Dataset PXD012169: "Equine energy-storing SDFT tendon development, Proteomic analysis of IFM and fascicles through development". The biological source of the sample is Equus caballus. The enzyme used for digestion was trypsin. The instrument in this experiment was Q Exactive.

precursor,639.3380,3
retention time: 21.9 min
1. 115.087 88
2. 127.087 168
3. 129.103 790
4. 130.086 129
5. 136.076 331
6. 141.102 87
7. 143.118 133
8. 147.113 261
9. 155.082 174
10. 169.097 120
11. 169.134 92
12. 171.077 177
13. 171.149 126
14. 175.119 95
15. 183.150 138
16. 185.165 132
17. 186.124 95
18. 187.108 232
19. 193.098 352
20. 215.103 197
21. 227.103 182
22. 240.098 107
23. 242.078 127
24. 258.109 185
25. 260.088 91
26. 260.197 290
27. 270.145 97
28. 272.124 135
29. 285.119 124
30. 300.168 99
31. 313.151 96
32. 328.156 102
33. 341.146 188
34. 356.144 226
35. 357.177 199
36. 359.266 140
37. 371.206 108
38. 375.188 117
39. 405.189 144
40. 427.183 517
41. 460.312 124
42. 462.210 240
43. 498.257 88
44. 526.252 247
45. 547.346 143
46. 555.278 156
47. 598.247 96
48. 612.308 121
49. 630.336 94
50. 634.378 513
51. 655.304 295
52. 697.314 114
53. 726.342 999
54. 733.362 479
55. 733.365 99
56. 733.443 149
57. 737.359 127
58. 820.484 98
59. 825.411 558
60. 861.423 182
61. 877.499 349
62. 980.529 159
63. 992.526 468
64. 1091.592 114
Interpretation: [Carbamidomethyl]-GGKPEEAVVDGSVSSTVLK
Confidence: fair
Precursor neutral mass: 1914.992 Da
Explained peaks: 129.10 is y1-H2O; 130.09 is y1-NH3; 147.11 is y1; 242.08 is DGS-H2O internal; 260.09 is DGS internal; 260.20 is y2; 272.12 is VDG internal; 300.17 is b3; 328.16 is b6^2; 356.14 is PEE internal; 359.27 is y3; 375.19 is VSST internal; 427.18 is PEEA internal; 460.31 is y4; 526.25 is PEEAV internal; 547.35 is y5; 634.38 is y6; 655.30 is b6; 726.34 is b7; 733.44 is y7; 820.48 is y8; 825.41 is b8; 877.50 is y9; 992.53 is y10; 1091.59 is y11